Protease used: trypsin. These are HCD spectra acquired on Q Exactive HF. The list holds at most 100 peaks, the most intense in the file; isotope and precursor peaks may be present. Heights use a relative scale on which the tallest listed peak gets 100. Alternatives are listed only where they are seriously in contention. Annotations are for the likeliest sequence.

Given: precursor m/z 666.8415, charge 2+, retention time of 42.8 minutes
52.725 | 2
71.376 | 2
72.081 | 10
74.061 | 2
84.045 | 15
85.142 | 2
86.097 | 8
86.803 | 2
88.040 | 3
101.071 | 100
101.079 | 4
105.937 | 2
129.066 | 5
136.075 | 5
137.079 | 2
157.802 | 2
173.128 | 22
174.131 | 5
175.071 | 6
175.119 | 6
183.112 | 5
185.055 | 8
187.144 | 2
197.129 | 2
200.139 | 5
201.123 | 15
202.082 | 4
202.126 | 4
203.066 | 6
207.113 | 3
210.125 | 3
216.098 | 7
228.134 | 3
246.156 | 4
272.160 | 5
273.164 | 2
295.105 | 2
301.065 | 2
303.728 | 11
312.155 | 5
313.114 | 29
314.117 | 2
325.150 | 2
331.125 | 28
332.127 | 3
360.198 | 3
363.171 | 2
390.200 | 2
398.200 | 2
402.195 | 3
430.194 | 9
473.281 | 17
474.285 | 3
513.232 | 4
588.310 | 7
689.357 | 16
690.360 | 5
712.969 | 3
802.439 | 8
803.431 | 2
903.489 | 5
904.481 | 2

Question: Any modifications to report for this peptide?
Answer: None to report.

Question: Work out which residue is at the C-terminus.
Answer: Arginine, symbol R.

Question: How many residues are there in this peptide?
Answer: Its length is 12 residues.

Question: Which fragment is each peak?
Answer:
  175.119 y1 +R
  246.156 y2 +A
  360.198 y3 +N
  473.281 y4 +L
  588.310 y5 +D
  689.357 y6 +T
  802.439 y7 +L
  903.489 y8 +T
  203.066 b2 +DS
  331.125 b3 +Q
  430.194 b4 +V
  185.055 b2-18
  313.114 b3-18
  513.232 b5-18
  88.040 a1
  175.071 a2
  402.195 a4
  173.128 internal-VT-28
  183.112 internal-VT-18
  200.139 internal-QV-28
  201.123 internal-VT
  216.098 internal-SQ
  228.134 internal-QV
  72.081 Imm-V
  74.061 Imm-T
  84.045 Imm-Q-17
  86.097 Imm-L/I
  101.071 Imm-Q
  174.131 internal-VT-28+i
  202.126 internal-VT+i
  314.117 b3-18+i
  332.127 b3+i
  474.285 y4+i
  690.360 y6+i

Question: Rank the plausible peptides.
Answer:
  DSQVTLTDLNAR, 99%

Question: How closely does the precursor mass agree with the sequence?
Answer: By calculation the m/z is 666.8413, which means an error of +0.3 ppm.

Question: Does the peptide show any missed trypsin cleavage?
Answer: None present.

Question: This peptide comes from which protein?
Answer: Broad specificity phosphatase PhoE (PhoE) (FTRO_0060940, A0A3F3H0P5), residues 98 to 109.

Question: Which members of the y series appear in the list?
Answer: y1, y2, y3, y4, y5, y6, y7 and y8.